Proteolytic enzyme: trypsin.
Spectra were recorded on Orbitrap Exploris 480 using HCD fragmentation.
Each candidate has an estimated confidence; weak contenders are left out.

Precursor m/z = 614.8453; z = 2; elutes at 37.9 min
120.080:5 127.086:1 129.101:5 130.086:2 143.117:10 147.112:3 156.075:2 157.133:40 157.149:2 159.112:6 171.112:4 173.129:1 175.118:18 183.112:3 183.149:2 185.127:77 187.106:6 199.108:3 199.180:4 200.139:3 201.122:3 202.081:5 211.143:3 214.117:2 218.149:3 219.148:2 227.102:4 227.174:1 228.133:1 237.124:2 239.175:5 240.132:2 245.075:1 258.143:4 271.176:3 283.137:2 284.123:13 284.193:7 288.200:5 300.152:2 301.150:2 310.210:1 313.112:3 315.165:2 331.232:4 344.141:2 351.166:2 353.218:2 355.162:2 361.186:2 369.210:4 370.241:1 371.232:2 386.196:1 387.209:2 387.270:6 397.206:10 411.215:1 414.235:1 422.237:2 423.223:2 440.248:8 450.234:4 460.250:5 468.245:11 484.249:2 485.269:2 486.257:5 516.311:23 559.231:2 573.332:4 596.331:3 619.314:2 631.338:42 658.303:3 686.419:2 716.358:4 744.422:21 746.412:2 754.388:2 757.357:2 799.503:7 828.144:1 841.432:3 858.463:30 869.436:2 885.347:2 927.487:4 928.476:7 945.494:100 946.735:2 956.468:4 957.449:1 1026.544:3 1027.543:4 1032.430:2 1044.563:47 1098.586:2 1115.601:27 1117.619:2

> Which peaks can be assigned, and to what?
{"175.118": "y1", "288.200": "y2", "387.270": "y3", "516.311": "y4", "631.338": "y5", "744.422": "y6", "858.463": "y7", "945.494": "y8", "1044.563": "y9", "1115.601": "y10", "185.127": "b2", "284.193": "b3", "485.269": "b5", "271.176": "y2-NH3", "370.241": "y3-NH3", "841.432": "y7-NH3", "927.487": "y8-H2O", "928.476": "y8-NH3", "1026.544": "y9-H2O", "1027.543": "y9-NH3", "353.218": "b4-H2O", "468.245": "b5-NH3", "157.133": "a2", "143.117": "int(AV-CO)", "159.112": "int(VS-CO)", "171.112": "int(AV)", "187.106": "int(VS)", "200.139": "int(NI-CO)", "202.081": "int(SN)", "228.133": "int(NI)", "240.132": "int(AVS-H2O)", "245.075": "int(DE)", "258.143": "int(AVS)", "283.137": "int(VSN-H2O)", "301.150": "int(VSN)", "315.165": "int(SNI)", "344.141": "int(DEV)", "414.235": "int(VSNI)"}

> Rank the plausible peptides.
1. IAVSNIDEVIR | high

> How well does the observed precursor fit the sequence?
The calculated m/z is 614.8484, so the error is -5.1 ppm.

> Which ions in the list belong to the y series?
y1, y2, y3, y4, y5, y6, y7, y8, y9 and y10.

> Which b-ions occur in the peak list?
b2, b3 and b5.

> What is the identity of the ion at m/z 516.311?
The peak at m/z 516.311 is assigned to y4, which represents the last 4 residues (EVIR), charge 1+.